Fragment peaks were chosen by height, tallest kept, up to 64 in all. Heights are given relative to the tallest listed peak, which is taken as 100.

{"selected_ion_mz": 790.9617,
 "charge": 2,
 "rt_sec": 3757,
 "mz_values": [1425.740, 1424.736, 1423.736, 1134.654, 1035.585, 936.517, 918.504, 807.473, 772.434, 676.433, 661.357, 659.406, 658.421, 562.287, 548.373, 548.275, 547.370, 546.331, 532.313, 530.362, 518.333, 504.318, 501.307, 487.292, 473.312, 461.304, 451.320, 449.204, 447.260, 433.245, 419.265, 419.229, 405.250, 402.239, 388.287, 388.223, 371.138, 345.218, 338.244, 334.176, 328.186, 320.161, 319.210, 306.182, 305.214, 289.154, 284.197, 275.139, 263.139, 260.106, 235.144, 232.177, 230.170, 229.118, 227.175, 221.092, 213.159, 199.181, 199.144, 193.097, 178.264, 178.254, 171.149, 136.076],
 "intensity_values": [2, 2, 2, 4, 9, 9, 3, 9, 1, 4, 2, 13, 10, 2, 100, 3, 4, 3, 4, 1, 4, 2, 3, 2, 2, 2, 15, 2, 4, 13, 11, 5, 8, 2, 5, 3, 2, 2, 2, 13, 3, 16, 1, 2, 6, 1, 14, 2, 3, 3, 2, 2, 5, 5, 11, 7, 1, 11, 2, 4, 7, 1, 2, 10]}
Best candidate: ILGYVVEMQPK(tmtpro) (confidence 90%)
Share of listed intensity explained: 80%; Backbone bonds with an ion: 9 of 10; Protein match: Titin (Ttn, A2ASS6); Location: 26033-26043; Observed mass: 1579.909 Da
Ions assigned: 136.076 imm Y; 171.149 int(VV-CO); 193.097 int(GY-CO); 199.144 int(VV); 199.181 a2; 221.092 int(GY); 227.175 b2; 229.118 int(VE); 235.144 int(YV-CO); 260.106 int(MQ); 263.139 int(YV); 284.197 b3; 305.214 tag ion; 320.161 int(GYV); 328.186 int(VVE); 334.176 int(LGY); 419.229 int(GYVV); 419.265 a4; 433.245 int(LGYV); 447.260 b4; 451.320 y1; 518.333 a5; 530.362 y2-H2O; 546.331 b5; 548.373 y2; 658.421 y3-H2O; 659.406 y3-NH3; 676.433 y3; 807.473 y4; 918.504 y5-H2O; 936.517 y5; 1035.585 y6; 1134.654 y7

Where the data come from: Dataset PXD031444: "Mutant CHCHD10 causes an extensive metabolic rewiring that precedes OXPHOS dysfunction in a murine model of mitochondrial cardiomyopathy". The specimen is from Mus musculus. The sample: material: heart. The digestion used trypsin. Recorded with HCD fragmentation (instrument: Orbitrap Fusion Lumos).